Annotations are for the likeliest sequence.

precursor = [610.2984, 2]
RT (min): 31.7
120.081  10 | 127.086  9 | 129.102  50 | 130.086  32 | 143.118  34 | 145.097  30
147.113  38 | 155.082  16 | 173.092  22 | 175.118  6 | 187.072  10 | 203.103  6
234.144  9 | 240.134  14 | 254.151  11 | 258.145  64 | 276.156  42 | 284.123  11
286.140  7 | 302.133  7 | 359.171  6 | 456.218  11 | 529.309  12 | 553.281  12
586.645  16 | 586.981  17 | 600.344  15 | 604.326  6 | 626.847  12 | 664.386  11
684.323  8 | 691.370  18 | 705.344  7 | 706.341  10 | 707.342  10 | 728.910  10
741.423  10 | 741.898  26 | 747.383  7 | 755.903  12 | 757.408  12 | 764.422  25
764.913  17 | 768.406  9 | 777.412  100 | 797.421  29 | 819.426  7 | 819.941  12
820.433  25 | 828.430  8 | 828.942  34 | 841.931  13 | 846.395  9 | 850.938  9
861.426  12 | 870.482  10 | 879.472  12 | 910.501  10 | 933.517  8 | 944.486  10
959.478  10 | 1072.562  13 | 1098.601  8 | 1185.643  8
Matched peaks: 175.12 (y1), 529.31 (y5), 600.34 (y6), 747.38 (y7), 861.43 (y8), 553.28 (y10++), 359.17 (b3), 797.42 (y8-CH4SO), 120.08 (imm F)
Proposed peptide: NPFNM[Oxidation]ASGPIR, 90%
Mods: oxidation on M5 | Chemical formula: C52H82N16O16S | Calculated mass: 1218.5815 Da | Error: +0.6 ppm | Intensity explained: 10% | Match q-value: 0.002

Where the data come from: Experimental condition: organism: Metallosphaera javensis and Candidatus Micrarchaeota ARM-1; material: whole cells; treatment: co-culture with symbiont ARM-1. Proteins were digested with trypsin. Tandem mass spectra were obtained on Orbitrap Exploris 480 by means of HCD fragmentation.